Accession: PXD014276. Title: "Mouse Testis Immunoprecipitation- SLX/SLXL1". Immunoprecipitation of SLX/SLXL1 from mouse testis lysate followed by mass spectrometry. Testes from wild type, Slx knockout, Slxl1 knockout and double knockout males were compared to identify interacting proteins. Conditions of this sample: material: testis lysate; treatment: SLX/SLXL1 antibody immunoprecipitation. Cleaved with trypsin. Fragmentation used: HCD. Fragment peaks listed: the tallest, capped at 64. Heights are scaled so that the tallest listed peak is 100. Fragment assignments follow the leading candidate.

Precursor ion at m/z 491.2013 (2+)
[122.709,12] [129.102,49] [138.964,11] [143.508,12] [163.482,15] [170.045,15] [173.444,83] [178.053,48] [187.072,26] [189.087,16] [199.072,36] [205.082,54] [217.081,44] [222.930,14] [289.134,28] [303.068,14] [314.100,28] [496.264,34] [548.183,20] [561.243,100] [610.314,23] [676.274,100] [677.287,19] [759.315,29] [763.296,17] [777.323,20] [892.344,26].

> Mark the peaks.
| m/z | ion |
|---|---|
| 205.082 | y2 |
| 289.134 | b2 |
| 561.243 | b6 |
| 676.274 | b7 |
| 777.323 | b8 |
| 892.344 | b9 |
| 187.072 | y2-H2O |
| 759.315 | b8-H2O |
| 189.087 | int(DT-CO) |
| 199.072 | int(DT-H2O) |
| 217.081 | int(DT) |

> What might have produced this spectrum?
KC(+57.02)GSGADTDA 99%